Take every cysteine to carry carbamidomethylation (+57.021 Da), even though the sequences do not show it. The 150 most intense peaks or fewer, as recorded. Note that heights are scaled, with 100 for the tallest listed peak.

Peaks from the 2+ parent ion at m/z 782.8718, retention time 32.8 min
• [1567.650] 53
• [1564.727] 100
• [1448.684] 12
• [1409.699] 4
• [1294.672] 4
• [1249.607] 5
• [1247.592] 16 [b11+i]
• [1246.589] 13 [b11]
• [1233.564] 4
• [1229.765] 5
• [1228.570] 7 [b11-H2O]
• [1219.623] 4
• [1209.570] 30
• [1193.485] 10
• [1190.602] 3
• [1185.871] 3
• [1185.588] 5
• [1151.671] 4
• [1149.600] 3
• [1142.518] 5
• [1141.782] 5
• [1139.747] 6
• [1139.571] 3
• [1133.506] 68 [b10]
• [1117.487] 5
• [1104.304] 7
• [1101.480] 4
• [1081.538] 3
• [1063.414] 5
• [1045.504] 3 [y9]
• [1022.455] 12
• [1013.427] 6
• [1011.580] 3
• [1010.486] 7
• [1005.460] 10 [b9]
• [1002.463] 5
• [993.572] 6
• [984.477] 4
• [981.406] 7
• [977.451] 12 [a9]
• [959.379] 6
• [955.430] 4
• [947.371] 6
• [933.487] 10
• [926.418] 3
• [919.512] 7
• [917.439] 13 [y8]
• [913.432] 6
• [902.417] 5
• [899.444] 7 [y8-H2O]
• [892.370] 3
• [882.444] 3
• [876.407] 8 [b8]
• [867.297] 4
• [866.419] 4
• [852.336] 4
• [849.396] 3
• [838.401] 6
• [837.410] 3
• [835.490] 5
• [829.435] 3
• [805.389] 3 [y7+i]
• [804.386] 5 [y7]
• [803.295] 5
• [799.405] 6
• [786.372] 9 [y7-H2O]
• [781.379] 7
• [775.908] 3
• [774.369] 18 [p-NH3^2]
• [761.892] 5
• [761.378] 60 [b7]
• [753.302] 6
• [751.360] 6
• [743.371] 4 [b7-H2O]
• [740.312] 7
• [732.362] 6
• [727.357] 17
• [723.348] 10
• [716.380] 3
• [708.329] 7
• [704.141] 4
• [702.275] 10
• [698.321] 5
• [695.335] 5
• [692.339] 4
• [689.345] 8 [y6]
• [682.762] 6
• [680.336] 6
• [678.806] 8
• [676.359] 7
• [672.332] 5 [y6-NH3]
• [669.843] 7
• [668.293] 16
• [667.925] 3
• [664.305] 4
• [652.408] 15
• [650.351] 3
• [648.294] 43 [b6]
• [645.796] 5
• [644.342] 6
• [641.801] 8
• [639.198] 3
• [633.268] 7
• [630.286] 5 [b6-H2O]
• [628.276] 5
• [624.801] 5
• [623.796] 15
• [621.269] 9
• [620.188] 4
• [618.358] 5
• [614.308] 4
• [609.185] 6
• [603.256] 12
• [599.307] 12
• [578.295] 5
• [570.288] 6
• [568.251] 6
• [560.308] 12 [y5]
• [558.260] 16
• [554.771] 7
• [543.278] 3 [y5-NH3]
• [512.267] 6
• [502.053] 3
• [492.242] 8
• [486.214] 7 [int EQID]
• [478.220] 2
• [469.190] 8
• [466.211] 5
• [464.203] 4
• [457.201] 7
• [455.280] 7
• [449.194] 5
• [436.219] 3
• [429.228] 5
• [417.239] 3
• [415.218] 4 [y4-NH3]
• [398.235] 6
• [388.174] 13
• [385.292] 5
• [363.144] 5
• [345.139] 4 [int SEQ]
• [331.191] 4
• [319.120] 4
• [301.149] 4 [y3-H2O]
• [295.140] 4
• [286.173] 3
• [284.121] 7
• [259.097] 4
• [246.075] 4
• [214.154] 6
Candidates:
1) GVFSEQIDEQIQAT (0.90)
Mods: none; Calculated monoisotopic mass: 1563.7417 Da; Protein: Importin subunit alpha (PDIGIT_LOCUS14396, A0A9W4UVN4); Position in protein: 88-101; Neutral mass: 1563.729 Da; Termini: one end was not made by the enzyme

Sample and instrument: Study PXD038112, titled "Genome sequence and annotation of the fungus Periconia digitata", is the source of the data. The sample derives from Periconia digitata. Proteomic data were generated to support genome annotation of the fungus Periconia digitata, grown in several liquid media. Mycelium proteins were extracted sequentially with different buffers and analysed by LC-MS/MS. Conditions of this sample: strain: Y3 (CNCM I-4278); material: mycelium. The proteins had been digested by trypsin. Instrument | timsTOF Pro.